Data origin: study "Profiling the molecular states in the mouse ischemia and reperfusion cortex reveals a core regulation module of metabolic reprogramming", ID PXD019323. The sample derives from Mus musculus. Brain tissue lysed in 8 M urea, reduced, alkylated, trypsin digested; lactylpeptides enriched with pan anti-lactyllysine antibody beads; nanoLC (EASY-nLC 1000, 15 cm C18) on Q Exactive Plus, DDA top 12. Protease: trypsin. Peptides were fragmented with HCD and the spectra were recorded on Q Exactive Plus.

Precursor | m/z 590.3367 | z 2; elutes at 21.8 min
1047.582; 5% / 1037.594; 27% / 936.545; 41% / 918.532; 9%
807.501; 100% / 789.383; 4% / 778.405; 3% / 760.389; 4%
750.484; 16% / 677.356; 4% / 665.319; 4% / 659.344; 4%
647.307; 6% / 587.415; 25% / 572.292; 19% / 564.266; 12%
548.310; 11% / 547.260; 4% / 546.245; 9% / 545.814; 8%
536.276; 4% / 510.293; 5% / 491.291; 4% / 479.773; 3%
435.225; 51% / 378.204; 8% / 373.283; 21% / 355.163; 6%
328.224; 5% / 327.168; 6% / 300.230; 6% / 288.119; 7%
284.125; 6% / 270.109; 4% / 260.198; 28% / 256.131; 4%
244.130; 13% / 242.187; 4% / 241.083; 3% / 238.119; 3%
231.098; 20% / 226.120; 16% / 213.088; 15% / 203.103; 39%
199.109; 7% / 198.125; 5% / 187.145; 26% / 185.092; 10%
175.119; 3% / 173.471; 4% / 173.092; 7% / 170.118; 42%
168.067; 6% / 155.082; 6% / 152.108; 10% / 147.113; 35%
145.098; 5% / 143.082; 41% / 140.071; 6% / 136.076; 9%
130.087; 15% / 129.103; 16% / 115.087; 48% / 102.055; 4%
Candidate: AATEGYK[hydroxyisobutyryl]ILK
Estimated confidence: probable
PTMs: hydroxyisobutyrylation on K7
Formula: C54H90N12O17
Error: +3.5 ppm
Matched intensity: 76%
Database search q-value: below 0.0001
Neutral mass: 1178.659 Da
Assigned peaks: y1 +K (147.113), y2 +L (260.198), y3 +I (373.283), y4 +K[hydroxyisobutyryl] (587.415), y5 +Y (750.484), y6 +G (807.501), y7 +E (936.545), y8 +T (1037.594), b2 +AA (143.082), b3 +T (244.130), y1-H2O (129.103), y1-NH3 (130.087), y2-H2O (242.187), y7-H2O (918.532), y8-H2O++ (510.293), y9-H2O++ (545.814), b3-H2O (226.120), b4-H2O (355.163), b7-H2O (789.383), a2 (115.087), int(AT-CO) (145.098), int(AT-H2O) (155.082), int(AT) (173.092), int(TE-CO) (203.103), int(TE-H2O) (213.088), int(TE) (231.098), int(TEG-H2O) (270.109), int(TEG) (288.119), int(K[hydroxyisobutyryl]I-CO) (300.230), int(K[hydroxyisobutyryl]I) (328.224), int(YK[hydroxyisobutyryl]) (378.204), int(GYK[hydroxyisobutyryl]) (435.225), int(YK[hydroxyisobutyryl]I) (491.291), int(GYK[hydroxyisobutyryl]I) (548.310), int(EGYK[hydroxyisobutyryl]) (564.266), E immonium (102.055), Y immonium (136.076)